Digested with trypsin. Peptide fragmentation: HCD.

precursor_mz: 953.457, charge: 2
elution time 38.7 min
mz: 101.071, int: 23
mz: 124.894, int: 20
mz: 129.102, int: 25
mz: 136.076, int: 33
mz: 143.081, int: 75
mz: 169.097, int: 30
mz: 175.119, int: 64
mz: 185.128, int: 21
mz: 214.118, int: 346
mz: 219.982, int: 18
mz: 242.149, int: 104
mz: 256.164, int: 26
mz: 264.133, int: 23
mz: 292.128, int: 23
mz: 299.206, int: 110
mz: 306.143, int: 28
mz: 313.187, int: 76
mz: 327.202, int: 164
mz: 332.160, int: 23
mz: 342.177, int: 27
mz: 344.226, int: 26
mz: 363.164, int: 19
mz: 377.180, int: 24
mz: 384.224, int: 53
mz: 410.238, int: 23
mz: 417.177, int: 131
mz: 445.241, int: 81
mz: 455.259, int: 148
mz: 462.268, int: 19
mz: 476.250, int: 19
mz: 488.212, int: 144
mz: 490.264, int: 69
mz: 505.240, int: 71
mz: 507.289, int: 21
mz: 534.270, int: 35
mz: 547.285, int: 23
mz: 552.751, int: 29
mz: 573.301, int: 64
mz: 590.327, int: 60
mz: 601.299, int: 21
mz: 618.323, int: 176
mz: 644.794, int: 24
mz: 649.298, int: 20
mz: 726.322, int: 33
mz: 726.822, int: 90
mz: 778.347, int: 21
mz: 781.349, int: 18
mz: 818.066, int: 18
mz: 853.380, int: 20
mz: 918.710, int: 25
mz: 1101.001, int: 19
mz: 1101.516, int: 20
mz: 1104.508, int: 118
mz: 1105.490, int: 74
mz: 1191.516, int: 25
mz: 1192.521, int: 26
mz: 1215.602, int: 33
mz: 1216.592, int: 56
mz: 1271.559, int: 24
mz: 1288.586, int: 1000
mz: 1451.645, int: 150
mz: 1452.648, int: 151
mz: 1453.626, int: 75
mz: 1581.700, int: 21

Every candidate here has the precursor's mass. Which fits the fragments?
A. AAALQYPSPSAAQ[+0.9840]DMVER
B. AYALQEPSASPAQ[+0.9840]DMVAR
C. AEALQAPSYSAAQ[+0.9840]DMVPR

A (AAALQYPSPSAAQ[+0.9840]DMVER). b and y ions with a match: 16 for A, 3 for B and 1 for C.

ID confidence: confident
Identified fragments: 101.071 imm. Q; 136.076 imm. Y; 143.081 b2; 175.119 y1; 185.128 internal AL; 214.118 b3; 242.149 internal LQ; 256.164 internal AAL; 264.133 internal QY-CO; 292.128 internal QY; 299.206 a4; 313.187 internal ALQ; 327.202 b4; 384.224 internal AALQ; 455.259 b5; 476.250 internal ALQY; 534.270 y4; 552.751 y10++; 590.327 a6; 601.299 b6-NH3; 618.323 b6; 644.794 y12++; 649.298 y5; 726.322 y13++; 778.347 y6; 781.349 y14-H2O++; 1104.508 y10; 1191.516 y11; 1192.521 y11 isotope; 1271.559 y12-NH3; 1288.586 y12; 1451.645 y13; 1452.648 y13 isotope